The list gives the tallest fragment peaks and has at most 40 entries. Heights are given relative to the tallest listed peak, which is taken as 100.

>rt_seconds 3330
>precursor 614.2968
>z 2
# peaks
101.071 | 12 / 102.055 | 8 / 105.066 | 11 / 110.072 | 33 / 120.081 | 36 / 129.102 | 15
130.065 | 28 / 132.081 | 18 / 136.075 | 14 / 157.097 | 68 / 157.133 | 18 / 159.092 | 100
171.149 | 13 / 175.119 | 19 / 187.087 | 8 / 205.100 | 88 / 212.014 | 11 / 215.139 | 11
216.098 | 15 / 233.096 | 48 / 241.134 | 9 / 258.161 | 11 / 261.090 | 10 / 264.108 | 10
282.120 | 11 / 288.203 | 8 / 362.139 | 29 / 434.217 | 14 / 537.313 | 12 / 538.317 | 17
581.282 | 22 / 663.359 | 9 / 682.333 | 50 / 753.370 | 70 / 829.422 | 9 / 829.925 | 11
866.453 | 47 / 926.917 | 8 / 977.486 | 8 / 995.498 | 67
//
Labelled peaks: y1 175.119 | y3 434.217 | y4 581.282 | y5 682.333 | y6 753.370 | y7 866.453 | y8 995.498 | b2 233.096 | b3 362.139 | y8-H2O 977.486 | a2 205.100 | internal ME 261.090 | immonium E 102.055 | immonium F 120.081
Matches:
- TMELATFC[+57.0215]VR | very high
Mods: carbamidomethylation on C8
Elemental formula: C52H86N14O16S2
Explained intensity: 51%
Peptide ends: one end was not made by the enzyme

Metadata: Species in the dataset: Mus musculus and Rattus norvegicus. The peptides result from digestion with trypsin.